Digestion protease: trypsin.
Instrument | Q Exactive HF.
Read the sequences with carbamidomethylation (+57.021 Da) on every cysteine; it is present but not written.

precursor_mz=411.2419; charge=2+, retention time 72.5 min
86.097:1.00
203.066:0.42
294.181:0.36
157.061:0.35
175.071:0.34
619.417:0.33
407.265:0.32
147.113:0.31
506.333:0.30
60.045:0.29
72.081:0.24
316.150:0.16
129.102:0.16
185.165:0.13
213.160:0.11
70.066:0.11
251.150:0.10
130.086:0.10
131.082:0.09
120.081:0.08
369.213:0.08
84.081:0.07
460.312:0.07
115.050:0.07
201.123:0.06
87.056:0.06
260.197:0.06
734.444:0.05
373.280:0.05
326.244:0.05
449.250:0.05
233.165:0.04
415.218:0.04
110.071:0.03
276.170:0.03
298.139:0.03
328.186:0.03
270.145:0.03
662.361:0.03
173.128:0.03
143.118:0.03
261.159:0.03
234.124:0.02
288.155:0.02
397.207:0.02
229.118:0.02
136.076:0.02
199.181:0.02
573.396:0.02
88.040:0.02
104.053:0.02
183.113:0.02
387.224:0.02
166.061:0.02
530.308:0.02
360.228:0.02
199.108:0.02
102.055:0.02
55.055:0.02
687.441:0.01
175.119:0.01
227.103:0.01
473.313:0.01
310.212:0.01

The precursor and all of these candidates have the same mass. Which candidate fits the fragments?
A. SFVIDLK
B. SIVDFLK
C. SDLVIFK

C, sequence SDLVIFK.

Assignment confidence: very high, 99%
Peaks accounted for: 86.097 -> immonium L/I, 203.066 -> b2, 294.181 -> y2, 175.071 -> a2, 619.417 -> y5, 407.265 -> y3, 147.113 -> y1, 506.333 -> y4, 60.045 -> a1, 72.081 -> immonium V, 316.150 -> b3, 129.102 -> y1-H2O, 185.165 -> internal LV-CO, 213.160 -> internal LV, 130.086 -> y1-NH3, 120.081 -> immonium F, 84.081 -> immonium K-NH3, 201.123 -> internal DL-CO, 734.444 -> y6, 326.244 -> internal LVI, 233.165 -> internal IF-CO, 415.218 -> b4, 276.170 -> y2-H2O, 298.139 -> b3-H2O, 328.186 -> internal DLV, 261.159 -> internal IF, 288.155 -> a3, 397.207 -> b4-H2O, 229.118 -> internal DL, 88.040 -> immonium D, 387.224 -> a4, 360.228 -> internal VIF, 473.313 -> internal LVIF, 310.212 -> y5++